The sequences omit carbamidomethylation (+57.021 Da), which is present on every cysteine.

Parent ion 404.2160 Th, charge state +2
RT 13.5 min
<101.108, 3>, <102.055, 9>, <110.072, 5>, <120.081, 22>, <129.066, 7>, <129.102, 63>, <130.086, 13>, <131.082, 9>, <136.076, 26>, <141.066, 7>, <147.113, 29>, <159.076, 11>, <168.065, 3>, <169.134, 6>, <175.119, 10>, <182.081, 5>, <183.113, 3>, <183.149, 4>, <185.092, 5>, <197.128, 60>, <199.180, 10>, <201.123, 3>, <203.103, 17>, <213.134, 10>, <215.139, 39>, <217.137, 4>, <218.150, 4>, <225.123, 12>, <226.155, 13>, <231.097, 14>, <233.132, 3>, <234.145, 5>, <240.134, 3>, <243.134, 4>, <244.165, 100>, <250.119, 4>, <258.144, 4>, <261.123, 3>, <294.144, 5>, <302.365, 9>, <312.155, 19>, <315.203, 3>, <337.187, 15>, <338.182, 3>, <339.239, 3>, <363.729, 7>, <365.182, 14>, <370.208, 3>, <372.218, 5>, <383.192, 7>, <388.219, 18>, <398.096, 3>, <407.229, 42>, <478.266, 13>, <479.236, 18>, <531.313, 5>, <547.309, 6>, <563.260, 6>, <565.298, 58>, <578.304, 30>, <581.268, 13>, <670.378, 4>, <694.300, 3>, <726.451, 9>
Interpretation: ELSAYPK (confidence 0.99)
Modified residues: none; Calculated mass: 806.4174 Da; Matched intensity: 56%; Bonds covered: 5 of 6; Measured neutral mass: 806.417 Da
Ions assigned: y1 at 147.113; y2 at 244.165; y3 at 407.229; y4 at 478.266; y5 at 565.298; b2 at 243.134; y1-18 at 129.102; y1-17 at 130.086; y2-18 at 226.155; b2-18 at 225.123; b3-18 at 312.155; b4-18 at 383.192; a1 at 102.055; a2 at 215.139; internal-SA-28 at 131.082; internal-SA-18 at 141.066; internal-SA at 159.076; internal-LS-18 at 183.113; internal-LS at 201.123; internal-YP at 261.123; immonium K at 101.108; immonium Y at 136.076

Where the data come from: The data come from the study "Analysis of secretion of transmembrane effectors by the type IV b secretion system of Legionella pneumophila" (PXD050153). The analysed material came from Legionella pneumophila. Peptides were produced with trypsin as the protease. Acquired on Q Exactive with HCD.